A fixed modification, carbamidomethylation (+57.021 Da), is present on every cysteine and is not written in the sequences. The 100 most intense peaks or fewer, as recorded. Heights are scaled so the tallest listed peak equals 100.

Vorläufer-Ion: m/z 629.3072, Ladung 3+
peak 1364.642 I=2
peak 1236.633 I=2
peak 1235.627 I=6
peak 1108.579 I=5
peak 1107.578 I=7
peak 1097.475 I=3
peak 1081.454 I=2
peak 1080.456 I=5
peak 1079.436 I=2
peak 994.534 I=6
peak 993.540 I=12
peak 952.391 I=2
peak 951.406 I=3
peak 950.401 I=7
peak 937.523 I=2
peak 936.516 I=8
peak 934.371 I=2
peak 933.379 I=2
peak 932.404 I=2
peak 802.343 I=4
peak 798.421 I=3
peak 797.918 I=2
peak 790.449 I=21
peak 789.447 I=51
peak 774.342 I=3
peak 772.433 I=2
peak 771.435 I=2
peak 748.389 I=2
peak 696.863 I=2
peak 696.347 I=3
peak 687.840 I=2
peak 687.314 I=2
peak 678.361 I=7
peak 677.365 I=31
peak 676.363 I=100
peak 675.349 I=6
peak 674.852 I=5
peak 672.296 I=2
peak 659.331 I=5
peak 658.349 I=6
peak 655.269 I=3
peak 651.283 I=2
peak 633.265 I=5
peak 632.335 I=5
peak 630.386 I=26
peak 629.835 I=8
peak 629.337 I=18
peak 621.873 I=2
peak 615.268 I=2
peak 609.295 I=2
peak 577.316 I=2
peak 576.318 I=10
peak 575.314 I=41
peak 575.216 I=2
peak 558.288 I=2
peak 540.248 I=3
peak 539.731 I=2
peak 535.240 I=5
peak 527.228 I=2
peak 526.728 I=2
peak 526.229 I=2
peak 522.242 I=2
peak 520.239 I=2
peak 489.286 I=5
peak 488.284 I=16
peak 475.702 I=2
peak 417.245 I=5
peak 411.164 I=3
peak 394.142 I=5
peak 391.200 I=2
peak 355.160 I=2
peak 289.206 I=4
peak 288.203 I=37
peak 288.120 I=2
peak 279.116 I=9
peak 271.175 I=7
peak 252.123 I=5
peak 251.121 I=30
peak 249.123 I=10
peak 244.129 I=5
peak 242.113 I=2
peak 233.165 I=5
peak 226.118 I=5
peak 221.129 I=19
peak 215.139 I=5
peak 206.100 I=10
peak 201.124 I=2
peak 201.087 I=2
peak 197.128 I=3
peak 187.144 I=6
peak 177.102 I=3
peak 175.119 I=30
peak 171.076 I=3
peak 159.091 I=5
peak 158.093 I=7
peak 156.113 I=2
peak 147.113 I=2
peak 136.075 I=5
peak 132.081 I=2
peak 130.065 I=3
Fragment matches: 175.12 y1+, 288.20 y2+, 417.25 y3+, 488.28 y4+, 575.31 y5+, 676.36 y6+, 789.45 y7+, 936.52 y8+, 993.54 y9+, 1107.58 y10+, 1235.63 y11+, 279.12 b2+, 394.14 b3+, 522.24 b4+, 651.28 b5+, 950.40 b8+, 475.70 b8++, 1097.48 b9+, 158.09 y1-NH3+, 271.18 y2-NH3+, 558.29 y5-NH3+, 658.35 y6-H2O+, 659.33 y6-NH3+, 771.44 y7-H2O+, 633.27 b5-H2O+, 933.38 b8-NH3+, 1080.46 b9-NH3+, 251.12 a2+, 187.14 internal IT-CO, 197.13 internal IT-H2O, 201.09 internal AE, 215.14 internal IT, 244.13 internal DK, 288.12 internal SAE, 391.20 internal FDK, 520.24 internal FDKE, 252.12 a2+ M+1, 289.21 y2+ M+1, 489.29 y4+ M+1, 576.32 y5+ M+1, 577.32 y5+ M+2, 677.37 y6+ M+1, 772.43 y7-H2O+ M+1, 790.45 y7+ M+1, 937.52 y8+ M+1, 951.41 b8+ M+1, 1081.45 b9-NH3+ M+1, 1108.58 y10+ M+1, 1236.63 y11+ M+1
Call: MFDKEQNGFITSAELR (0.99)
Modifications: none; Theoretical neutral mass: 1884.9040 Da; Backbone bonds with an ion: 14 of 15; Precursor neutral mass: 1884.900 Da

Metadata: The sample was prepared from Dreissena polymorpha. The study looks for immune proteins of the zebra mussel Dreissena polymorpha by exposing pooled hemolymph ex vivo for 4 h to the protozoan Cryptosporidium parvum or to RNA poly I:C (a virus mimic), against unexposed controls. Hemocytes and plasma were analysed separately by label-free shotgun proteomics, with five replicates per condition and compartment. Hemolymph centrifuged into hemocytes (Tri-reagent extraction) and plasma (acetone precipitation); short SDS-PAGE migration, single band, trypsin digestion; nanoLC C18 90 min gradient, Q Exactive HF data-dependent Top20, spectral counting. Protein digestion was performed with trypsin. Run on Q Exactive HF.